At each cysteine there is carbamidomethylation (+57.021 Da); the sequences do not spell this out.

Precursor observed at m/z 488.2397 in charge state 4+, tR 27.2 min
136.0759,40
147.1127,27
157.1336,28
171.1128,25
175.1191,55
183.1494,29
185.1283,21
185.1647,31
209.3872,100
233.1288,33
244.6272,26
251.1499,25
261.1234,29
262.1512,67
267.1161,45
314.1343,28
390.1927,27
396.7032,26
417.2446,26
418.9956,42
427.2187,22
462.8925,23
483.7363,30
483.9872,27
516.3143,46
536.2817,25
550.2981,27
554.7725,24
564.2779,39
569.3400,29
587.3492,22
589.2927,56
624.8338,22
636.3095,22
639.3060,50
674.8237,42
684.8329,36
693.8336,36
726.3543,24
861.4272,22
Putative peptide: PTDIHPYLSEAHTPESR (confidence 99%)
Modified residues: none
Monoisotopic mass: 1948.9279 Da
Error: +0.9 ppm
Share of listed intensity explained: 53%
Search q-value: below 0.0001
Neutral mass: 1948.930 Da
Peak labels:
136.0759  Y immonium
171.1128  a2
175.1191  y1
233.1288  int PY-CO
244.6272  y4++
251.1499  int IH
261.1234  int PY
262.1512  y2
314.1343  b3
390.1927  y7-H2O++
427.2187  b4
462.8925  y12+++
483.7363  prec-H2O++++
483.9872  prec-NH3++++
536.2817  a5
554.7725  y10-H2O++
564.2779  b5
589.2927  y5
636.3095  y11-H2O++
684.8329  y12-H2O++
693.8336  y12++
726.3543  y6

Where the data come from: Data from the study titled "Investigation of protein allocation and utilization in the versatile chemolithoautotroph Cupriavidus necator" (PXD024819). The sample material stems from Cupriavidus necator H16. Sample conditions: strain: H16 (DSM 428); genome: GCA_000009285.2; material: whole cells; setting: chemostat steady state; medium: minimal medium, ammonium limitation (fructose carbon source); dilution rate: 0.25 per hour. The peptides result from digestion with trypsin. The instrument in this experiment was Q Exactive HF; ions were fragmented by HCD.